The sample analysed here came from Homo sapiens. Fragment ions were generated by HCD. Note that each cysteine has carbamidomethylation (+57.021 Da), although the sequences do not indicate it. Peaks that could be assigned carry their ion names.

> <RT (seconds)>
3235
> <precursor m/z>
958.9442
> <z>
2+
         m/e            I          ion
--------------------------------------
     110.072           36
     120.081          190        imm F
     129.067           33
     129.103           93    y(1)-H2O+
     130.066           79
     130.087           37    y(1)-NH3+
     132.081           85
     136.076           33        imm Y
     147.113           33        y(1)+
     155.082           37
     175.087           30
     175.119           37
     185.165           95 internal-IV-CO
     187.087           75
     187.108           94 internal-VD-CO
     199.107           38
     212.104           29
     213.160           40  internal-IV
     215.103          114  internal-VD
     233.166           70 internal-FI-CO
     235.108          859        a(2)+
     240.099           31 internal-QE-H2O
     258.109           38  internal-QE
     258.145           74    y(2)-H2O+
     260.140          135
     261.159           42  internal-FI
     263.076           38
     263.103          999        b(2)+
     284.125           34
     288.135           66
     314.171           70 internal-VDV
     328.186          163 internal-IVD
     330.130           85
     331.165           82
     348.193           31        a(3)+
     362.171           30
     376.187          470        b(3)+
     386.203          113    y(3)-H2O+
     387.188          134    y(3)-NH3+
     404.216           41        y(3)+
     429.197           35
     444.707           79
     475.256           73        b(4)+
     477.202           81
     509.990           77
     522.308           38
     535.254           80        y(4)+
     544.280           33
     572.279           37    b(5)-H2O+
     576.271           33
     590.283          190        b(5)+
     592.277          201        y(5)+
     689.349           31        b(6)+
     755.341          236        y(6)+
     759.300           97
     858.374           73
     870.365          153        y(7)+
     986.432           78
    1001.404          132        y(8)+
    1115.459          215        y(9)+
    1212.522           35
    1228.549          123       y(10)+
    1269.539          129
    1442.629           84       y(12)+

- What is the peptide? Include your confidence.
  {"DFIVDVINMDYGMQEK": "near certain"}

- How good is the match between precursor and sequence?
  The calculated m/z equals 958.9421; accordingly, the error equals +2.2 ppm.

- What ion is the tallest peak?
  m/z 263.103 is labelled b(2)+, which refers to the first 2 residues (DF), charge 1+.

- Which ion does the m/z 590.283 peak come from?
  m/z: 590.283 | Ion: b(5)+ | Description: the first 5 residues (DFIVD), charge 1+

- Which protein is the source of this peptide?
  Deoxynucleoside triphosphate triphosphohydrolase SAMHD1 (SAMHD1, Q9Y3Z3), residues 497 to 512.